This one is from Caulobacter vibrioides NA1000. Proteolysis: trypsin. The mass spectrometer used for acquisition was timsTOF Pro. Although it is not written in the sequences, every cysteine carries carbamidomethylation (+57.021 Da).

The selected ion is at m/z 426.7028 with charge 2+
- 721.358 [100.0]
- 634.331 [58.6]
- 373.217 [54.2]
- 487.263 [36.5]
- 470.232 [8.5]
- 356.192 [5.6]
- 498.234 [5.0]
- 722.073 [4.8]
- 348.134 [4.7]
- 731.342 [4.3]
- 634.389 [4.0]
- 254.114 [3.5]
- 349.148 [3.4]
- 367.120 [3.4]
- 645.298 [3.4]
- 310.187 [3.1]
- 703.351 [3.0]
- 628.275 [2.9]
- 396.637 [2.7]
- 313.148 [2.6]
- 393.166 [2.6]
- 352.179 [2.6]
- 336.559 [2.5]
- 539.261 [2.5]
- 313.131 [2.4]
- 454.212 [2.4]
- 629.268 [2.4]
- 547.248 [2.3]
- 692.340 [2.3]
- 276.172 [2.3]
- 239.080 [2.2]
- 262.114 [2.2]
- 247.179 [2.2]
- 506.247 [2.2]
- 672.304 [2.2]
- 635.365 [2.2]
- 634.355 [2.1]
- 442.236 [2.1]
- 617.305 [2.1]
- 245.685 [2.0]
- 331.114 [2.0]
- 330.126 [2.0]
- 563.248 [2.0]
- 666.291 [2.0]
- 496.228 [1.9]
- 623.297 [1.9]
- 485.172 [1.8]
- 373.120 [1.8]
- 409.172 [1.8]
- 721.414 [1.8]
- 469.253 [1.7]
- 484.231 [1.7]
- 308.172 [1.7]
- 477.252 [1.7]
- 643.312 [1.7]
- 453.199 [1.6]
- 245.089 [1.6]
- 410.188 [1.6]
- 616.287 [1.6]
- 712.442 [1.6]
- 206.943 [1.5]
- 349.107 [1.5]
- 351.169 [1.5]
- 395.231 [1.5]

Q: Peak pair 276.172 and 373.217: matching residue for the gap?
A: gap=97.045; residue=proline (P); residue mass=97.053

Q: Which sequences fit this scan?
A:
1. MSFNPTR (confidence 0.99)

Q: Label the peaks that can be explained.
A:
721.358 → y6
634.331 → y5
373.217 → y3
487.263 → y4
470.232 → y4-NH3
356.192 → y3-NH3
348.134 → b3-H2O
349.148 → SFN internal
703.351 → y6-H2O
352.179 → y6-H2O^2
276.172 → y2
617.305 → y5-NH3
469.253 → y4-H2O

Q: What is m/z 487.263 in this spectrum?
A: m/z 487.263 is assigned as y4, that is, the last 4 residues (NPTR), charge 1+.

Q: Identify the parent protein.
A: 30S ribosomal protein S1 (CCNA_03702, A0A0H3CCW5), residues 5 to 11.

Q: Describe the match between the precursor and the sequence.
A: The expected m/z is 426.7053, making the error -5.8 ppm.